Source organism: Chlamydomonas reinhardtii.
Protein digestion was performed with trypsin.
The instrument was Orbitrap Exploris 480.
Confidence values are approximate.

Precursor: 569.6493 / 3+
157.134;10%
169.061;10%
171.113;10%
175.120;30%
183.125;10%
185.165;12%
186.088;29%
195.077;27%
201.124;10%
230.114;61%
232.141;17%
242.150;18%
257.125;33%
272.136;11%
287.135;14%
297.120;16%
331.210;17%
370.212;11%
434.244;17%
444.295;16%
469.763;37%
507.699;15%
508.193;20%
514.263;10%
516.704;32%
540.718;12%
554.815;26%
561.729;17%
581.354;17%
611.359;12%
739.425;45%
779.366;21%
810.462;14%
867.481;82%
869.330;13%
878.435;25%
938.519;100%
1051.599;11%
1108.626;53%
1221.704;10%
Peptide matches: {"TQGQALGIAGAGTHLVGR": "firm, 99%"}
Modified residues: none | Monoisotopic mass: 1705.9224 Da | Error: +2.2 ppm | Bond coverage: 14 of 17 | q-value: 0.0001 | Protein's organism: Chlamydomonas reinhardtii | Neutral mass: 1705.926 Da | Order not fixed by the main ion series: T1-Q2, Q4-A5, G12-T13
Ion assignments: 175.12 (y1), 232.14 (y2), 331.21 (y3), 444.30 (y4), 581.35 (y5), 739.43 (y7), 370.21 (y7^2), 810.46 (y8), 867.48 (y9), 434.24 (y9^2), 938.52 (y10), 469.76 (y10^2), 1051.60 (y11), 1108.63 (y12), 554.82 (y12^2), 1221.70 (y13), 611.36 (y13^2), 230.11 (b2), 287.14 (b3), 171.11 (internal LG), 186.09 (internal QG), 242.15 (internal ALG), 257.13 (internal GQA)